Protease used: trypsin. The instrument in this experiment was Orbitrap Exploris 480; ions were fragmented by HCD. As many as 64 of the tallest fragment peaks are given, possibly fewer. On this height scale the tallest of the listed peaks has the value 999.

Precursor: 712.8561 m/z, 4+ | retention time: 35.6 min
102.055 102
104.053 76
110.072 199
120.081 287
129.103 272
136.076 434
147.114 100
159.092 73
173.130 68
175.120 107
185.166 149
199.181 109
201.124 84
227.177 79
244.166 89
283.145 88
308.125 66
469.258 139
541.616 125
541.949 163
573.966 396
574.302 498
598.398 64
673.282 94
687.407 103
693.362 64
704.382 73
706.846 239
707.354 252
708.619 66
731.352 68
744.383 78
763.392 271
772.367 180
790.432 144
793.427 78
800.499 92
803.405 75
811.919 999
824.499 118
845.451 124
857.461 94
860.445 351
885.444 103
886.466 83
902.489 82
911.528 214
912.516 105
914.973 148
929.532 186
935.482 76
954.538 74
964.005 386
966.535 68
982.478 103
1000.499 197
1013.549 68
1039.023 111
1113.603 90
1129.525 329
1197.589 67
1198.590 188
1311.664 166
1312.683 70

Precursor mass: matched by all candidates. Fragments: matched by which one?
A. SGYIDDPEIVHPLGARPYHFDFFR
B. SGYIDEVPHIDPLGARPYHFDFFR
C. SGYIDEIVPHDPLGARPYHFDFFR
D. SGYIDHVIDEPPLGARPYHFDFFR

Candidate D. A count of matched b and y ions gives 9 for A, 9 for B, 9 for C and 16 for D.

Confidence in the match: 99%
Marked peaks:
  102.055 imm E
  110.072 imm H
  120.081 imm F
  136.076 imm Y
  175.120 y1
  308.125 b3
  469.258 y3
  541.616 y13+++
  541.949 y13+++ M+1
  573.966 y14+++
  574.302 b16+++
  706.846 y11++
  707.354 y11++ M+1
  731.352 y5
  763.392 y12++
  772.367 b7
  803.405 y13-NH3++
  811.919 y13++
  857.461 a8
  860.445 y14++
  885.444 b8
  982.478 y16++
  1039.023 y17++
  1129.525 b10